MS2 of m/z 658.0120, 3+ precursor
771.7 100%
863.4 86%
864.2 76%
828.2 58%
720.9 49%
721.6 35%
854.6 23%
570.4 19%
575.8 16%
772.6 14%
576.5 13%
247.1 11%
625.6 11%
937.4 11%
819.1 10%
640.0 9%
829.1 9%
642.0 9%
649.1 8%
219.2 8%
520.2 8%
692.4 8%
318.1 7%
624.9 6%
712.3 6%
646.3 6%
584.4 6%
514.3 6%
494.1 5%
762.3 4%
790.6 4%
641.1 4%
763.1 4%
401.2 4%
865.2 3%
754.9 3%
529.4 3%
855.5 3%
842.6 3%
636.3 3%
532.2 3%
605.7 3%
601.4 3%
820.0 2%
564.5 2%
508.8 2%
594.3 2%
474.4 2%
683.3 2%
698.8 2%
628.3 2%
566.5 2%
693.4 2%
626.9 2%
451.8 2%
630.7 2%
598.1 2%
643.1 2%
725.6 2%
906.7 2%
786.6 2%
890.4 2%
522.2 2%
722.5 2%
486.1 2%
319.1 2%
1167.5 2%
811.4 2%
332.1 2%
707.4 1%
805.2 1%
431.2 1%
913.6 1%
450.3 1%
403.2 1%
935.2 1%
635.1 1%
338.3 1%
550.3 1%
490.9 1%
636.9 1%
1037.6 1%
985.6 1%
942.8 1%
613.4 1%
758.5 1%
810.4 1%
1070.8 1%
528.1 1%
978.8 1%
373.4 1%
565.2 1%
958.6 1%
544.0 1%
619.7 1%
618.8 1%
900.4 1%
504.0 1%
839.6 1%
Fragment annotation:
520.2 → y(10)²⁺
584.4 → y(11)²⁺
642.0 → y(12)²⁺
692.4 → y(13)²⁺
720.9 → y(14)²⁺
771.7 → y(15)²⁺
828.2 → y(16)²⁺
863.4 → y(17)²⁺
937.4 → y(18)²⁺
247.1 → b(2)
318.1 → b(3)
532.2 → b(5)
842.6 → b(16)²⁺
401.2 → y(4)-NH3
819.1 → y(16)-H2O²⁺
854.6 → y(17)-H2O²⁺
514.3 → b(5)-H2O
219.2 → a(2)
Leading candidate: VFALTGTDEHGQKVAEAAK (high, 99%)
Mods: none; Molecular formula: C86H138N24O29; Theoretical neutral mass: 1971.0062 Da; Bonds covered: 10 of 18; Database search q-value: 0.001; Observed mass: 1971.014 Da

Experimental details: Taxonomy: Trypanosoma brucei. Recorded for this sample: material: cell lysate; treatment: affinity pull-down with TbUMSBP2 bait; extract: high-salt eluate, SDS-PAGE gel band, tryptic digest. Digestion of the proteins employed trypsin. Instrument: LTQ Orbitrap (fragmentation by CID). The fragment scans are low resolution (about ±0.5 m/z).